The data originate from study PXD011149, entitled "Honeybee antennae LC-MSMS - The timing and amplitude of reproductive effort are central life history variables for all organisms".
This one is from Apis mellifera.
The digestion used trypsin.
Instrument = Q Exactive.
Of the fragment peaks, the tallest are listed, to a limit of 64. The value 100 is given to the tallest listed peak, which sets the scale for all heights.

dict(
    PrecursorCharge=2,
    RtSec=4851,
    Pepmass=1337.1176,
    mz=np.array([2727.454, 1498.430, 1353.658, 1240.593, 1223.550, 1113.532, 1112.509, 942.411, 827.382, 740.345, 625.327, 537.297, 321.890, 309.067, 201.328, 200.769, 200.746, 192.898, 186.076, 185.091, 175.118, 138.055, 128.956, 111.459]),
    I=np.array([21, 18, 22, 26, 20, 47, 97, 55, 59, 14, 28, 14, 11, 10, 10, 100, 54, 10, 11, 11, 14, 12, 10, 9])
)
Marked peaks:
y1 175.118
int SP 185.091
y5 625.327
y6 740.345
y7 827.382
y8 942.411
y10 1112.509
y11-NH3 1223.550
y12 1353.658
Leading candidate: IVSPSGIEDDC(+57.02)FIQGIDSDTYSVR
Assignment confidence: strong
Modifications: carbamidomethylation on C11
Molecular formula: C114H177N29O43S
Calculated mass: 2672.2276 Da
Intensity explained: 47%
Bond coverage: 7 of 23
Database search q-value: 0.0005
Taxon: Apis mellifera
Neutral mass: 2672.221 Da
Order not shown by the fragments: I1-F12, I13-Q14, G15-I16, T20-V23